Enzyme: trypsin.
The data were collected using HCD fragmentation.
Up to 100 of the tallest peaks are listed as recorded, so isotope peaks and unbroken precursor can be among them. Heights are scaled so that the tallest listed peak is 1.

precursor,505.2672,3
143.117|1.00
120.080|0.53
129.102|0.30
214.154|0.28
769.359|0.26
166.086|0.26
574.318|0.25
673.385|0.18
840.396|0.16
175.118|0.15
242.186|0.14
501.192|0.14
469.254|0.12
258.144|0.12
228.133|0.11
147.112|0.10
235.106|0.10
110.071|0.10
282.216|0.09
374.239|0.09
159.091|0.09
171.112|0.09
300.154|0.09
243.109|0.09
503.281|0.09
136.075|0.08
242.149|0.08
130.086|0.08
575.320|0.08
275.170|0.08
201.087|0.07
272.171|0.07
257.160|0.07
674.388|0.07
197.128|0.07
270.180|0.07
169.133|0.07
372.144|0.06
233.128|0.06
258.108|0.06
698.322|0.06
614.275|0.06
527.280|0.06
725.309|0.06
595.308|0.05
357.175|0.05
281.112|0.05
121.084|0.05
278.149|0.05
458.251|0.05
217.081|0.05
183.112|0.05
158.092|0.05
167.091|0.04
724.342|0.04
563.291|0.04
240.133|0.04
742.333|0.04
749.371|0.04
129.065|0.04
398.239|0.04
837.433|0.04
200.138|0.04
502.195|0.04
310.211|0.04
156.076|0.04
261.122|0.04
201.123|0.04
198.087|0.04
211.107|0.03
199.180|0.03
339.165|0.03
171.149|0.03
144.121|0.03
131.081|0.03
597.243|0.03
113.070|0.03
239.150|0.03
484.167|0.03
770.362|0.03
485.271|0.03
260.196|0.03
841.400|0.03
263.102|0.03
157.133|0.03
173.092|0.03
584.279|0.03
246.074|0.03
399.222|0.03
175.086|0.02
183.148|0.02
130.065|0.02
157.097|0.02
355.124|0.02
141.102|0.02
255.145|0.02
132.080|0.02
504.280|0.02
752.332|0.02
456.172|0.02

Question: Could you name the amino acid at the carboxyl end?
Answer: K, that is, lysine.

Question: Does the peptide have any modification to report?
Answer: The answer is yes: carbamidomethylation on the N-terminus.

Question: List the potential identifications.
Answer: (cam)-ANEELAGVVAEVQK
Assignment confidence: 0.85
Also possible: something unlisted - 0.15

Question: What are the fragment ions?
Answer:
- y1-H2O, 129.102
- y5, 574.318
- y6, 673.385
- b4, 501.192
- y2-NH3, 258.144
- int(AGV), 228.133
- y1, 147.112
- y3, 374.239
- int(VAE), 300.154
- b2, 243.109
- y4, 503.281
- int(LAG), 242.149
- y1-NH3, 130.086
- y5 iso1, 575.320
- y2, 275.170
- y2-H2O, 257.160
- y6 iso1, 674.388
- int(VVA), 270.180
- b5, 614.275
- b7-NH3, 725.309
- int(EVQ), 357.175
- b7, 742.333
- b1, 129.065
- b4 iso1, 502.195
- int(EVQ-H2O), 339.165
- b4-NH3, 484.167
- y4-H2O, 485.271
- int(VVAE), 399.222
- b3-NH3, 355.124
- y4 iso1, 504.280

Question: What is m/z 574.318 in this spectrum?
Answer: Ion y5 is the peak at m/z 574.318: the last 5 residues (AEVQK), charge 1+.